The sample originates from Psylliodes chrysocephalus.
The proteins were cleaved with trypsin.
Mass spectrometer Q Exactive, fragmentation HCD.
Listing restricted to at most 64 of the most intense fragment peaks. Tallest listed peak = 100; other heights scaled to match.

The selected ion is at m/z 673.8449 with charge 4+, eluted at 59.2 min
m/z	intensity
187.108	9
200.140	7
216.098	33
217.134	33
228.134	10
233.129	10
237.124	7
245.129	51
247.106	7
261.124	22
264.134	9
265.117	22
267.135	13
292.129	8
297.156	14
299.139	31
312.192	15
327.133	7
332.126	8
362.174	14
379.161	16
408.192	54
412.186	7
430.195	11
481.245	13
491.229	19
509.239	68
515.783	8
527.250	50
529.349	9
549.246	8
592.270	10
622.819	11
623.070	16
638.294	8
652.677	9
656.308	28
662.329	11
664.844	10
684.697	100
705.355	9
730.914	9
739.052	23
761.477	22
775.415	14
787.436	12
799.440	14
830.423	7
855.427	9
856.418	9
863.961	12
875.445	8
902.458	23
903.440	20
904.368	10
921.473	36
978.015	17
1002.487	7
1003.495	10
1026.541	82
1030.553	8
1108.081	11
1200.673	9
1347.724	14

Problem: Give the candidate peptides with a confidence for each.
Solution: VSQYYPIDEHIFGLKDEEIQLR
P(correct): 99%
Could also be: none in contention

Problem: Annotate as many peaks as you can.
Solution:
187.108: b2
297.156: b3-H2O
379.161: internal SQY
515.783: y8++
529.349: y4
592.270: internal PIDEH
684.697: y17+++
705.355: internal PIDEHI
730.914: y12++
739.052: y18+++
787.436: y6
799.440: y13++
863.961: y14++
902.458: y7
921.473: y15++
978.015: y16++
1026.541: y17++
1030.553: y8
1108.081: y18++
1347.724: y11

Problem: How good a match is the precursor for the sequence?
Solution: The m/z should be 673.8459 in theory, so the error is -1.5 ppm.

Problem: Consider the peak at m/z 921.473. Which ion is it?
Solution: Identity of m/z 921.473: y15++ - the last 15 residues (DEHIFGLKDEEIQLR), charge 2+.

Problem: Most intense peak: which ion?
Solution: Peak at m/z 684.697, assigned y17+++: the last 17 residues (PIDEHIFGLKDEEIQLR), charge 3+.